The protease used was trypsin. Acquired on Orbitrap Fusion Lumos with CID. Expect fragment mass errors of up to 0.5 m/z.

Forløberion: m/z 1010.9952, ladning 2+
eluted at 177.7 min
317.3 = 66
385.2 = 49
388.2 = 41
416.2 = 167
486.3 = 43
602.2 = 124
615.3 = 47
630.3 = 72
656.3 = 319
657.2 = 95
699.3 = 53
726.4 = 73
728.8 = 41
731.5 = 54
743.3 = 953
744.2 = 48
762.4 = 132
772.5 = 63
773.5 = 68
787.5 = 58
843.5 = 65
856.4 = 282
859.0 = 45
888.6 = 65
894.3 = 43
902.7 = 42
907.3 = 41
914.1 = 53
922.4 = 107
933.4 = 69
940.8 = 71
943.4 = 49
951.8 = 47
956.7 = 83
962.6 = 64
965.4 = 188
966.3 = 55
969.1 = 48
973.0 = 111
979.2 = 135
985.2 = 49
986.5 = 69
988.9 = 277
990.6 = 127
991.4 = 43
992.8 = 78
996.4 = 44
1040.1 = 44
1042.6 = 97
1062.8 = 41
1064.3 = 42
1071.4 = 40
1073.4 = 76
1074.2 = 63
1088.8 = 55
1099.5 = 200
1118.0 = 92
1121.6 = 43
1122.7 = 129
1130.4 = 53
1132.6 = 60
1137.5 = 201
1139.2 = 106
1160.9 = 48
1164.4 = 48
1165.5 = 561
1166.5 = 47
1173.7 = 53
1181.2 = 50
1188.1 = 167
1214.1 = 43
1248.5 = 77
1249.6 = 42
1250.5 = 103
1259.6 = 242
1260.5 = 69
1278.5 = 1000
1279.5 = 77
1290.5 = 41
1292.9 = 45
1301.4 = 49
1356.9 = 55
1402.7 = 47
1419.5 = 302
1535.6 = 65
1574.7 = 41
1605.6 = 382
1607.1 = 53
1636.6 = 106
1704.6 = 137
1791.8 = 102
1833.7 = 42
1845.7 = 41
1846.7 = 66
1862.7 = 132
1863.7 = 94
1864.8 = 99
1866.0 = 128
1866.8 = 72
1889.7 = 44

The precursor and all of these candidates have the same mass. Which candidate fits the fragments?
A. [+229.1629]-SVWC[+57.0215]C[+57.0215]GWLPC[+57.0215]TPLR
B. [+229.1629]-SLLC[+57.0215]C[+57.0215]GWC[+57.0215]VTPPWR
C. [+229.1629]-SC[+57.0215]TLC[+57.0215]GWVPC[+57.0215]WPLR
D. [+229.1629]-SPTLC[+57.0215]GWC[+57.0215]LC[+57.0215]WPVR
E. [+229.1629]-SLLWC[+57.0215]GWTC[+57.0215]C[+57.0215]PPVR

[+229.1629]-SVWC[+57.0215]C[+57.0215]GWLPC[+57.0215]TPLR, choice A. The counts of b and y ions that match are 22 for A, 4 for B, 8 for C, 4 for D and 5 for E.

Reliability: 0.99
Assignments: 385.2 y3, 486.3 y4, 743.3 y6, 856.4 y7, 1042.6 y8, 1099.5 y9, 1259.6 y10, 630.3 y10^2, 1419.5 y11, 1605.6 y12, 1704.6 y13, 317.3 b1, 416.2 b2, 602.2 b3, 762.4 b4, 922.4 b5, 979.2 b6, 1165.5 b7, 1278.5 b8, 1535.6 b10, 1636.6 b11, 726.4 y6-NH3, 388.2 a2, 894.3 a5, 1137.5 a7, 1250.5 a8, 744.2 y6+i, 1166.5 b7+i, 1279.5 b8+i